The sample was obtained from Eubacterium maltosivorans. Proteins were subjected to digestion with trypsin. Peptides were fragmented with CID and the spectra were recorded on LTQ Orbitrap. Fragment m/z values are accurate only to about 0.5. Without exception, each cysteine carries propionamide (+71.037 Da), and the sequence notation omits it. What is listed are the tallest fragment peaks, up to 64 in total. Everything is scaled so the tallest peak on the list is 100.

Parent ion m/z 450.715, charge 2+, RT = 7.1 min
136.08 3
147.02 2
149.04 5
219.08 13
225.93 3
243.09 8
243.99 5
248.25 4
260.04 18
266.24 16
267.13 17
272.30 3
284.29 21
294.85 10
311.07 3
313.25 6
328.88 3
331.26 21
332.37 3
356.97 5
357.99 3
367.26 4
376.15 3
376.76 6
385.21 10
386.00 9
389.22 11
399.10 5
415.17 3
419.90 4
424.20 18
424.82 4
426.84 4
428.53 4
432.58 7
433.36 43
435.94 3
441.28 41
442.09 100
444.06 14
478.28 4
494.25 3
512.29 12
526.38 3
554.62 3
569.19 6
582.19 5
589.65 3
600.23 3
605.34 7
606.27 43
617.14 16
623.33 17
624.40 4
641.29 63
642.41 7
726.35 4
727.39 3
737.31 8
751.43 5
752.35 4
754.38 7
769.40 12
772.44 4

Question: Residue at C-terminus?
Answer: It is lysine (K).

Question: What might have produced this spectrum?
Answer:
* MQELDHK	0.99

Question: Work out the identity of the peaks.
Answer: y1 (147.02), y2 (284.29), y3 (399.10), y4 (512.29), y5 (641.29), y6 (769.40), y6^2+ (385.21), b2 (260.04), b3 (389.22), b5 (617.14), b6 (754.38), y2-H2O (266.24), y2-NH3 (267.13), y4-H2O (494.25), y5-H2O (623.33), y6-H2O (751.43), b2-NH3 (243.09), b5-NH3 (600.23), b6-NH3 (737.31), parent-H2O^2+ (442.09), y5 13C (642.41)

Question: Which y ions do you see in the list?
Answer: y1, y2, y3, y4, y5 and y6.

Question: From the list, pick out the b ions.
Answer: b2, b3, b5 and b6.